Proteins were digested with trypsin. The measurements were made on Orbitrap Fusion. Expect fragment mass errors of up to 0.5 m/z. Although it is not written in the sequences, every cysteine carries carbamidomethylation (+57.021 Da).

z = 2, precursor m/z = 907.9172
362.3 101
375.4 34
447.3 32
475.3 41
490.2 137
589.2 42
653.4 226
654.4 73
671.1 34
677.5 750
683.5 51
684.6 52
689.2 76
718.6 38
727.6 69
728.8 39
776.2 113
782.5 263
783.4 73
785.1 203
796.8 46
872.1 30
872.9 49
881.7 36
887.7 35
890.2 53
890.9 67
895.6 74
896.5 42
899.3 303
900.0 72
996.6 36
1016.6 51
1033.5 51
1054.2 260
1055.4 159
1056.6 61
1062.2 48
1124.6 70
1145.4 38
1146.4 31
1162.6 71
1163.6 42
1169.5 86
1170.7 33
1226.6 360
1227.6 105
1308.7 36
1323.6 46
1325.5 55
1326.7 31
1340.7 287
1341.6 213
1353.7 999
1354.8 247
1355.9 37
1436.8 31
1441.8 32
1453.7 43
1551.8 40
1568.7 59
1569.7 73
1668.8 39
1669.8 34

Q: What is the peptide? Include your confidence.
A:
1. FVDLNGNCIEYDEVK, probability 99%

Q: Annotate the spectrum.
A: 1226.6 y10, 899.3 precursor-18^2, 1340.7 y11, 782.5 y6, 653.4 y5, 1341.6 y11+i, 785.1 y13^2, 490.2 y4, 776.2 y13-18^2, 1227.6 y10+i, 362.3 b3, 1169.5 y9, 895.6 y7, 1569.7 b13, 654.4 y5+i, 783.4 y6+i, 1162.6 b10, 1568.7 y13, 1325.5 b11, 1016.6 b9-17, 1033.5 b9, 1323.6 y11-17, 1453.7 y12, 896.5 y7+i, 589.2 b5, 1163.6 b10+i, 475.3 b4, 1668.8 b14, 1308.7 b11-17, 375.4 y3, 1669.8 b14+i, 1170.7 y9+i, 447.3 a4, 1326.7 b11+i, 1436.8 y12-17

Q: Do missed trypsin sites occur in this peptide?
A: No, none.

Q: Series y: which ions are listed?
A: y3, y4, y5, y6, y7, y9, y10, y11, y12 and y13.